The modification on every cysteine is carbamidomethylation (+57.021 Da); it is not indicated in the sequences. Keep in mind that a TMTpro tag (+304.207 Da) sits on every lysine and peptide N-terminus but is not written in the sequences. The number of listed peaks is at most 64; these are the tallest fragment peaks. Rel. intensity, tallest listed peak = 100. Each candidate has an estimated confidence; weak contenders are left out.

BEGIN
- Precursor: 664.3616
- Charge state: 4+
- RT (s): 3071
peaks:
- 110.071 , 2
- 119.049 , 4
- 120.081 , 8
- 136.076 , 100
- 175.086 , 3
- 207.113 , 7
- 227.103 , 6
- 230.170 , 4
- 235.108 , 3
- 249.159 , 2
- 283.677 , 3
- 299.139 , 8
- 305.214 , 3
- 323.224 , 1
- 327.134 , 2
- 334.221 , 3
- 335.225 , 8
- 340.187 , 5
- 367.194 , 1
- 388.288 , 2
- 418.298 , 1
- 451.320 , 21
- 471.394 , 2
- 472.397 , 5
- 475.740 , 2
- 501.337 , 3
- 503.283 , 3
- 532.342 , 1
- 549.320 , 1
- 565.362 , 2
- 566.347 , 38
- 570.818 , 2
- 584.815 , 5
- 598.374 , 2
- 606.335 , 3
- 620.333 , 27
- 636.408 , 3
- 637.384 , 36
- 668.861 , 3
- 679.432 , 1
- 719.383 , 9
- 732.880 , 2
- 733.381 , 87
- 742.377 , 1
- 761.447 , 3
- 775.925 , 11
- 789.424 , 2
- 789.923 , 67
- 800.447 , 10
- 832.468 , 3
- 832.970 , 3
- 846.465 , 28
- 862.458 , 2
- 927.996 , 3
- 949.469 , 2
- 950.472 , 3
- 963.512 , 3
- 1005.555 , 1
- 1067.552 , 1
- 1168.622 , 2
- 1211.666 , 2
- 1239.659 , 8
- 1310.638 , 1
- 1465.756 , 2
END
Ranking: {"RHPYFYAPELLYYAN[+0.9840]K": 0.99}
Modified residues: deamidation on N15
Molecular formula: C116[13C]14H186N24[15N]4O31
Precursor error: -0.6 ppm
Intensity explained: 84%
Bonds covered: 12 of 15
From protein: Albumin (ALB, P02769)
Residues: 168-183
Taxon: Bos taurus
Observed mass: 2653.417 Da
Stretches of unproven order: R1-H2, P3-F5
Peak annotations: 451.320 is y1; 566.347 is y2; 283.677 is y2²⁺; 637.384 is y3; 800.447 is y4; 963.512 is y5; 598.374 is b2; 1005.555 is b5; 503.283 is b5²⁺; 1168.622 is b6; 584.815 is b6²⁺; 1239.659 is b7; 620.333 is b7²⁺; 668.861 is b8²⁺; 1465.756 is b9; 733.381 is b9²⁺; 789.923 is b10²⁺; 846.465 is b11²⁺; 927.996 is b12²⁺; 549.320 is y2-NH3; 1211.666 is a7; 207.113 is int. YA-CO; 227.103 is int. PE; 235.108 is int. YA; 299.139 is int. YY-CO; 327.134 is int. YY; 340.187 is int. PEL; 110.071 is imm(H); 120.081 is imm(F); 136.076 is imm(Y); 305.214 is whole tag

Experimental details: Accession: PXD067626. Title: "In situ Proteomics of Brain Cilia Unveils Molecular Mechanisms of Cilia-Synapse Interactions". Sample organism: Mus musculus. Digestion enzyme: trypsin. Fragmentation was done with HCD.